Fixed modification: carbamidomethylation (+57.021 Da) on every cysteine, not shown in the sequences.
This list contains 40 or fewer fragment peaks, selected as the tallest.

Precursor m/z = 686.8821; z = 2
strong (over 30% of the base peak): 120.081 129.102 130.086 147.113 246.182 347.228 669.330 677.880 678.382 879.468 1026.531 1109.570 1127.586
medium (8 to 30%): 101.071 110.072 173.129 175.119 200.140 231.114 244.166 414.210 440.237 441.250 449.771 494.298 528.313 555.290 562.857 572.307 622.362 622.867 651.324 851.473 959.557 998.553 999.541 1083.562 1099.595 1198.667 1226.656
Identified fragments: 147.113 is y1 | 246.182 is y2 | 347.228 is y3 | 494.298 is y4 | 959.557 is y9 | 622.362 is y11²⁺ | 414.210 is b3 | 669.330 is b6 | 879.468 is b8 | 440.237 is b8²⁺ | 1026.531 is b9 | 1127.586 is b10 | 1226.656 is b11 | 129.102 is y1-H2O | 130.086 is y1-NH3 | 651.324 is b6-H2O | 1109.570 is b10-H2O | 555.290 is b10-H2O²⁺ | 851.473 is a8 | 1099.595 is a10 | 677.880 is parent-H2O²⁺ | 101.071 is Imm-Q | 120.081 is Imm-F | 622.867 is y11²⁺ 13C | 678.382 is parent-H2O²⁺ 13C
Call: EQRPGTPLFTVK
Conf.: almost certain
Mods: none; Precursor mass error: -1.0 ppm; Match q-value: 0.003; Protein's organism: Saccharomyces cerevisiae; Observed mass: 1371.750 Da; Specificity: one end was not made by the enzyme

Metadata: Sample species: Saccharomyces cerevisiae. IgG bead immunoprecipitation from S-phase yeast extracts; SDS-PAGE on 4-12% Bis-Tris gels; each lane cut into 40 slices, trypsin digested (GeLC40); LC-MS/MS on Orbitrap Exploris 480; Scaffold analysis. Sample conditions: strain: W303 background; material: cell extract immunoprecipitate; time: mid S-phase; extract: IgG immunoprecipitation, gel lane cut into 40 slices. Proteins were subjected to digestion with trypsin. Tandem mass spectra were obtained on Orbitrap Exploris 480.